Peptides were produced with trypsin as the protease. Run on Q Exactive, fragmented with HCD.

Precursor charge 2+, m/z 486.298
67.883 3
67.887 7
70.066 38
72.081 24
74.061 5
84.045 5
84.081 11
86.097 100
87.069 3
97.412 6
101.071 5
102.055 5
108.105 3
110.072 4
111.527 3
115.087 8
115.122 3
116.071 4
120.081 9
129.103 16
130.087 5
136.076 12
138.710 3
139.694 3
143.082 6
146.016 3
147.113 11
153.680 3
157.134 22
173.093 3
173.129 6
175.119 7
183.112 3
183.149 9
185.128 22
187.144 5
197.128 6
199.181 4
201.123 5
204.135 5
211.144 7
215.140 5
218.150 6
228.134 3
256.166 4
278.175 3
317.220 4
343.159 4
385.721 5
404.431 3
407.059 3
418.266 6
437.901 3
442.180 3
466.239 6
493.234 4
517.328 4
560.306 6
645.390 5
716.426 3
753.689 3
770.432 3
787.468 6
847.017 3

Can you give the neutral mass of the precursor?
With 1.00728 as the proton mass, (m/z − 1.00728) × 2 = 970.581 Da.

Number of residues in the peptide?
Residue count: 11.

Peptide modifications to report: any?
Nope.

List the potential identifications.
  LAAAGAVTLGK (0.99)

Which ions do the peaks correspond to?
[(72.08, "immonium V"), (74.06, "immonium T"), (84.08, "immonium K-17"), (86.10, "immonium L/I"), (115.09, "internal AA-28"), (129.10, "y1-18"), (130.09, "y1-17"), (143.08, "internal AA"), (147.11, "y1"), (157.13, "a2"), (173.13, "internal VT-28"), (183.11, "internal VT-18"), (185.13, "b2"), (187.14, "internal TL-28"), (197.13, "internal TL-18"), (201.12, "internal VT"), (204.14, "y2"), (215.14, "internal TL"), (228.13, "internal GAV"), (256.17, "b3"), (317.22, "y3"), (385.72, "y9-17^2+"), (418.27, "y4"), (517.33, "y5"), (645.39, "y7"), (716.43, "y8"), (770.43, "y9-17"), (787.47, "y9")]

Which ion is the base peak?
m/z 86.097 is labelled immonium L/I, which refers to the immonium ion of leucine or isoleucine.

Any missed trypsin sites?
None were missed.